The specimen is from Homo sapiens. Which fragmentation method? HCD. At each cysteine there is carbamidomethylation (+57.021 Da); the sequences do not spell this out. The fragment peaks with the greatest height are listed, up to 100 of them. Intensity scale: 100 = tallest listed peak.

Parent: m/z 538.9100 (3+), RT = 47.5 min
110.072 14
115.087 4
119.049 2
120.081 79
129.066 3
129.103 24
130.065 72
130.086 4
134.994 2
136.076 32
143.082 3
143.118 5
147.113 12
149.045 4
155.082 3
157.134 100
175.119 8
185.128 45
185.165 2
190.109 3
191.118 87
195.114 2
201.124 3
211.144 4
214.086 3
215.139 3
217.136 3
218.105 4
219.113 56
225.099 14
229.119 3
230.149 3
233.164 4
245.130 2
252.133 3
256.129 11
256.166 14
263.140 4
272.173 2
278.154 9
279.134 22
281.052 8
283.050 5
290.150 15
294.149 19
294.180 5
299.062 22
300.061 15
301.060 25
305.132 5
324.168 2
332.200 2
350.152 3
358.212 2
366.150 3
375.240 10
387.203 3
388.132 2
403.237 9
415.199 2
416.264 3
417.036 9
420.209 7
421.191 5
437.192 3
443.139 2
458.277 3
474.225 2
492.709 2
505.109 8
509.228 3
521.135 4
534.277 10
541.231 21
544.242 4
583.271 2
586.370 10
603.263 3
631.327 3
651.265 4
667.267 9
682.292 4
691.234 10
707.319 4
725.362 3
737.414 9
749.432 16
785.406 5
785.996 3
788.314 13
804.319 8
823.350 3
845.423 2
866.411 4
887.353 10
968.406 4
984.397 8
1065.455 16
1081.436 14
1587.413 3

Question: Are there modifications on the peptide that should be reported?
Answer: Yes; oxidation on M13.

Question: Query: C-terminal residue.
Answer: It is lysine (K).

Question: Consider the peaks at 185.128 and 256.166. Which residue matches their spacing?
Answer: Spacing 71.038 -> alanine (A), residue mass 71.037.

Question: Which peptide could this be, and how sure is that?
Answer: ALAFMPPGYEEDM(ox)K
Confidence: high, 99%

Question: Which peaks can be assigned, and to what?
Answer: a2 = 157.134 | imm F = 120.081 | b2 = 185.128 | imm Y = 136.076 | y1-18 = 129.103 | y9^2 = 541.231 | y2 = 294.149 | b3 = 256.166 | y9 = 1081.436 | y1 = 147.113 | y7 = 887.353 | b5 = 534.277 | a4 = 375.240 | y5 = 667.267 | b4 = 403.237 | y8 = 984.397 | b8 = 785.406 | internal PPGYE = 544.242 | y1-17 = 130.086 | internal AFM = 350.152 | b6 = 631.327 | y9-64^2 = 509.228 | y2-64 = 230.149 | y7-64 = 823.350 | internal PPG = 252.133 | y5-64 = 603.263 | internal PPGY = 415.199 | internal LAF = 332.200 | y8^2 = 492.709

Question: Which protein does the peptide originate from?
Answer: N-alpha-acetyltransferase 15, NatA auxiliary subunit (NAA15, Q9BXJ9), residues 835 to 848.

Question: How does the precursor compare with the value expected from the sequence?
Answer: Taking 538.9108 as the calculated m/z, the error equals -1.5 ppm.